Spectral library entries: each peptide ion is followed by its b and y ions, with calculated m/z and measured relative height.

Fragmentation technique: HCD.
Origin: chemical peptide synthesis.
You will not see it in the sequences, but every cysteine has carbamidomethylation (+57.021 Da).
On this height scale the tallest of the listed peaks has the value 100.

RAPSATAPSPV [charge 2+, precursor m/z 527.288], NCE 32
[215.139,100] y2
[302.171,4] y3
[399.224,10] y4
[470.261,2] y5
[483.267,2] b5
[584.315,8] b6
[655.352,51] b7
[752.405,1] b8
[839.437,60] b9

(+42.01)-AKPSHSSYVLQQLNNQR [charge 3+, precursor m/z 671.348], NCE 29
[175.119,12] y1
[242.150,20] b2
[303.178,11] y2
[369.182,8] b7 2+
[386.707,5] y6 2+
[417.220,13] y3
[426.235,5] b4
[450.714,18] b8 2+
[500.248,29] b9 2+
[531.263,68] y4
[556.790,7] b10 2+
[563.294,6] b5
[620.820,11] b11 2+
[644.347,90] y5
[684.849,12] b12 2+
[737.358,10] b7
[772.406,99] y6
[900.465,100] y7
[999.489,58] b9
[1013.549,36] y8
[1112.573,32] b10
[1240.632,10] b11

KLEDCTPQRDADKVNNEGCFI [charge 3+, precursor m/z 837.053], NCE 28
[132.102,13] y1
[242.186,20] b2
[279.170,100] y2
[371.229,13] b3
[439.201,13] y3
[486.256,47] b4
[622.290,13] b10 2+
[657.809,20] b11 2+
[691.306,20] y12 2+
[715.322,73] b12 2+
[739.308,13] y6
[747.334,13] b6
[769.357,7] y13 2+
[779.370,20] b13 2+
[828.904,40] b14 2+
[853.351,13] y7
[881.912,13] y15 2+
[885.926,27] b15 2+
[942.947,20] b16 2+
[1007.468,33] b17 2+
[1012.452,47] y17 2+
[1035.979,13] b18 2+
[1069.965,40] y18 2+
[1080.514,13] y9
[1115.994,33] b19 2+
[1134.486,67] y19 2+
[1191.028,53] y20 2+

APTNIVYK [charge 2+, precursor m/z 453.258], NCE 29
[147.113,10] y1
[169.097,11] b2
[270.145,1] b3
[310.176,19] y2
[384.188,2] b4
[409.245,10] y3
[417.740,100] y7 2+
[497.272,2] b5
[522.329,5] y4
[596.340,2] b6
[636.372,17] y5
[737.419,46] y6
[834.472,11] y7

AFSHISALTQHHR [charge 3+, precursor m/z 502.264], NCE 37
[175.119,100] y1
[219.113,33] b2
[225.122,24] y3 2+
[312.178,56] y2
[339.675,10] y5 2+
[443.204,9] b4
[449.237,55] y3
[475.252,15] y8 2+
[556.288,12] b5
[577.295,28] y4
[678.343,67] y5
[714.357,13] b7
[791.427,34] y6
[862.464,14] y7
[949.496,52] y8

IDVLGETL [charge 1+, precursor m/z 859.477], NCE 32
[132.102,4] y1
[229.118,50] b2
[233.150,20] y2
[328.187,100] b3
[362.192,2] y3
[419.214,2] y4
[441.271,4] b4
[498.292,4] b5
[532.298,5] y5
[631.366,2] y6
[728.383,3] b7
[746.393,2] y7

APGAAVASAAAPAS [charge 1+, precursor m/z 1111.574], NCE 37
[169.097,11] b2
[226.119,52] b3
[274.140,12] y3
[297.156,100] b4
[345.177,2] y4
[368.193,33] b5
[467.261,34] b6
[538.298,8] b7
[625.330,6] b8
[696.367,7] b9
[767.405,2] b10